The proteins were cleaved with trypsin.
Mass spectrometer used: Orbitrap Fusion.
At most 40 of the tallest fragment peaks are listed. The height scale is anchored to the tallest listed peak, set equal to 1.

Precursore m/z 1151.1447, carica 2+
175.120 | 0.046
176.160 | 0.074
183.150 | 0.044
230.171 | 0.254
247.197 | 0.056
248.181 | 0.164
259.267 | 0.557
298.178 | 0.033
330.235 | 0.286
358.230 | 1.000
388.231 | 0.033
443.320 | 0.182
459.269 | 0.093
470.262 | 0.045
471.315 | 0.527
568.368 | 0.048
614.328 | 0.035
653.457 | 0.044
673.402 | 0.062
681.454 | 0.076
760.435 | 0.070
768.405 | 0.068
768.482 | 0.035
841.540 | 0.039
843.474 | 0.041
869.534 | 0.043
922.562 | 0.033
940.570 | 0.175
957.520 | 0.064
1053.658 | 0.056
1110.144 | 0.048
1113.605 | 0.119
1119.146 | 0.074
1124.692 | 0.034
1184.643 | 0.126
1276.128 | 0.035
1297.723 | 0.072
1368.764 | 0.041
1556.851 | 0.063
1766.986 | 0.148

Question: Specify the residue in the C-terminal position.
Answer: Arginine, R.

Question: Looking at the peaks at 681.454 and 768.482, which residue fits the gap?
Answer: The match is serine (S): gap 87.028, residue mass 87.032.

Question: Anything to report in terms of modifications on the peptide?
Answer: Yes, the peptide bears a TMT 6/10/11-plex tag on the N-terminus and oxidation on M13.

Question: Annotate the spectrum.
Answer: 175.12 -> y1, 230.17 -> whole tag, 298.18 -> int PIS, 330.24 -> a1, 358.23 -> b1, 388.23 -> y4, 443.32 -> a2, 459.27 -> y5, 470.26 -> int PISTA, 471.32 -> b2, 568.37 -> b3, 653.46 -> a4, 673.40 -> y7, 681.45 -> b4, 760.44 -> y8, 768.48 -> b5, 841.54 -> a6, 843.47 -> y9-CH4SO, 869.53 -> b6, 922.56 -> b7-H2O, 940.57 -> b7, 957.52 -> y10-CH4SO, 1053.66 -> b8, 1113.61 -> y12-CH4SO, 1119.15 -> prec-CH4SO++, 1124.69 -> b9, 1184.64 -> y13-CH4SO, 1297.72 -> y14-CH4SO, 1368.76 -> y15-CH4SO, 1556.85 -> y17-CH4SO, 1766.99 -> y19-CH4SO

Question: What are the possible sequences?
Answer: (tmt)-QLPISTAIAGVNM(ox)SLTAGGVR
Conf.: 99%

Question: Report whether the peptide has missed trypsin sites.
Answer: The peptide contains none.